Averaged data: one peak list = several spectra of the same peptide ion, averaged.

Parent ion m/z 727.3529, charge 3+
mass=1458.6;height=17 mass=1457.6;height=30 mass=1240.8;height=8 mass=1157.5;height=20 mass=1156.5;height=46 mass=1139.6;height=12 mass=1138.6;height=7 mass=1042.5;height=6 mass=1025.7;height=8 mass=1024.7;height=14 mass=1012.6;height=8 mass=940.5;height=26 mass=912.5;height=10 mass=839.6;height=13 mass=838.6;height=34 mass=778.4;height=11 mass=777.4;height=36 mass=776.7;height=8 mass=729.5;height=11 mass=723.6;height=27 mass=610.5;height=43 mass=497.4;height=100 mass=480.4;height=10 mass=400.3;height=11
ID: ERESGSMYTDWDILPPRK (98%)
Formula: C95H146N26O31S
Share of listed intensity explained: 96%
Residues the ladder does not order: E1-M7, P16-K18
Identified fragments:
y3	400.3
y4-NH3	480.4
y4	497.4
y5	610.5
y6	723.6
b12++	729.5
b7	777.4
b7 13C	778.4
y7	838.6
y7 13C	839.6
a8	912.5
b8	940.5
y8	1024.7
y8 13C	1025.7
b10-H2O	1138.6
y9	1139.6
b10	1156.5
b10 13C	1157.5
y10	1240.8
b12	1457.6
b12 13C	1458.6

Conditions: Organism of origin: Zea mays. Method used for fragmentation: HCD. Low-resolution MS/MS; allow 0.5 m/z on fragment masses.